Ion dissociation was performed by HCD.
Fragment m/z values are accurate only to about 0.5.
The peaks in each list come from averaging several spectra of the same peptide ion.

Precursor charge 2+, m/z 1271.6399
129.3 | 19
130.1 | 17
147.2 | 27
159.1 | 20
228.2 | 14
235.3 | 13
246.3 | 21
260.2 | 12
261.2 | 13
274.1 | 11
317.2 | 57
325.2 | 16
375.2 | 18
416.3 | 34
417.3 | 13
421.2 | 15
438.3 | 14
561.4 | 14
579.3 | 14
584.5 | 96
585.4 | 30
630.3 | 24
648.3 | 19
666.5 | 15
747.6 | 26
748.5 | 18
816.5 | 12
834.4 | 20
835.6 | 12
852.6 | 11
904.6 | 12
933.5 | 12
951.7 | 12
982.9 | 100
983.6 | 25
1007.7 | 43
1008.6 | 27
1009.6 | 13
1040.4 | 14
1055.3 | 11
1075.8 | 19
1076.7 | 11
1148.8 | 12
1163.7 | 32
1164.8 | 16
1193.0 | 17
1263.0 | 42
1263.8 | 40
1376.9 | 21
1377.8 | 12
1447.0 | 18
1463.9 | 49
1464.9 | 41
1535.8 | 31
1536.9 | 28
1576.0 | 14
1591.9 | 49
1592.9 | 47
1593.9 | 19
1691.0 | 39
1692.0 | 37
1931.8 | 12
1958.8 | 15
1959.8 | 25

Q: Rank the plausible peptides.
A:
* SASFADSWVQSNVRPYYPAVGIK (99%)

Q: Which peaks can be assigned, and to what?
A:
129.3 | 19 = ?
130.1 | 17 = ?
147.2 | 27 = y1+
159.1 | 20 = ?
228.2 | 14 = b3-H2O+
235.3 | 13 = ?
246.3 | 21 = b3+
260.2 | 12 = y2+
261.2 | 13 = ?
274.1 | 11 = ?
317.2 | 57 = y3+
325.2 | 16 = ?
375.2 | 18 = b4-H2O+
416.3 | 34 = y4+
417.3 | 13 = y4+ 13C
421.2 | 15 = ?
438.3 | 14 = ?
561.4 | 14 = b6-H2O+
579.3 | 14 = b6+
584.5 | 96 = y6+
585.4 | 30 = y6+ 13C
630.3 | 24 = ?
648.3 | 19 = b7-H2O+
666.5 | 15 = b7+
747.6 | 26 = y7+
748.5 | 18 = ?
816.5 | 12 = ?
834.4 | 20 = b8-H2O+
835.6 | 12 = b8-H2O+ 13C
852.6 | 11 = b8+
904.6 | 12 = ?
933.5 | 12 = b9-H2O+
951.7 | 12 = b9+
982.9 | 100 = y17++
983.6 | 25 = ?
1007.7 | 43 = y9+
1008.6 | 27 = y9+ 13C
1009.6 | 13 = ?
1040.4 | 14 = y18++
1055.3 | 11 = ?
1075.8 | 19 = y19++
1076.7 | 11 = ?
1148.8 | 12 = ?
1163.7 | 32 = y10+
1164.8 | 16 = y10+ 13C
1193.0 | 17 = y21++
1263.0 | 42 = prec-H2O++
1263.8 | 40 = ?
1376.9 | 21 = y12+
1377.8 | 12 = y12+ 13C
1447.0 | 18 = y13-NH3+
1463.9 | 49 = y13+
1464.9 | 41 = y13+ 13C
1535.8 | 31 = b14+
1536.9 | 28 = b14+ 13C
1576.0 | 14 = ?
1591.9 | 49 = y14+
1592.9 | 47 = y14+ 13C
1593.9 | 19 = ?
1691.0 | 39 = y15+
1692.0 | 37 = y15+ 13C
1931.8 | 12 = ?
1958.8 | 15 = ?
1959.8 | 25 = ?